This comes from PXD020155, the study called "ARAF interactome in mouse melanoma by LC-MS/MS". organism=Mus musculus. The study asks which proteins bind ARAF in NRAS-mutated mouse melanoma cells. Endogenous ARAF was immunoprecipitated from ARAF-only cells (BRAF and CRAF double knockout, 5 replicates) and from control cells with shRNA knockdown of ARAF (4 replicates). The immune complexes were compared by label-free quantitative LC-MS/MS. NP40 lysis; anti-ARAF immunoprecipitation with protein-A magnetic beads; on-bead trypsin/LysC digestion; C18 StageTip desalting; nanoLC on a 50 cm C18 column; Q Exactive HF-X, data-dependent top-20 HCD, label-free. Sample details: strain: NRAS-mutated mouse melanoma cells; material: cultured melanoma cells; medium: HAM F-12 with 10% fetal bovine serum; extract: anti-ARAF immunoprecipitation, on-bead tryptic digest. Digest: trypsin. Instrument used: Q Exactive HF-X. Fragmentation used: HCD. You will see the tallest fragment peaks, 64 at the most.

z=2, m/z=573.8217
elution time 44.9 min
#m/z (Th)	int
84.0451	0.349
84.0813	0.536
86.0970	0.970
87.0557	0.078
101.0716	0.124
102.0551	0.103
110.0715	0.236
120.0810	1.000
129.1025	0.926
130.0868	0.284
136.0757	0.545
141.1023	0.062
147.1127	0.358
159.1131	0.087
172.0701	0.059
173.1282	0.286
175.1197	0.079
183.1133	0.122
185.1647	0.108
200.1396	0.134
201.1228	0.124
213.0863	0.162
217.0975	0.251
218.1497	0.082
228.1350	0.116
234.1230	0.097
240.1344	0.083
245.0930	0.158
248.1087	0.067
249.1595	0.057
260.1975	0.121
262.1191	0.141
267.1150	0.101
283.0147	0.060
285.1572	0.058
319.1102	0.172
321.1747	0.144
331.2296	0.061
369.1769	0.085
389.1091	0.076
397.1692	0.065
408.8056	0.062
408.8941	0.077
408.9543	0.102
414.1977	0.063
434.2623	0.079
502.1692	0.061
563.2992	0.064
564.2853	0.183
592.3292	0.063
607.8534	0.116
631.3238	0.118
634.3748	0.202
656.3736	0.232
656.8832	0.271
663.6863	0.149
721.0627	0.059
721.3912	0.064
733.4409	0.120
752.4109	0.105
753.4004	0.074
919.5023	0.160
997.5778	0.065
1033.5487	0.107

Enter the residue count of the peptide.
11 residues in total.

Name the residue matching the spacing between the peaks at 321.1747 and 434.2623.
The peaks are 113.0876 apart, matching leucine or isoleucine (L/I) with residue mass 113.0841.

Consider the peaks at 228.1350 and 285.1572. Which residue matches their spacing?
Gap 57.0222: glycine (G), residue mass 57.0215.

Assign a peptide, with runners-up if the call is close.
* INGEVSIISSK (99%)

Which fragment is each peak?
84.0451	imm(E-H2O)
84.0813	imm(K-NH3)
86.0970	imm(L/I)
87.0557	imm(N)
102.0551	imm(E)
129.1025	y1-H2O
130.0868	y1-NH3
147.1127	y1
200.1396	a2
228.1350	b2
285.1572	b3
321.1747	y3
397.1692	b4-NH3
414.1977	b4
434.2623	y4
634.3748	y6
733.4409	y7
919.5023	y9
1033.5487	y10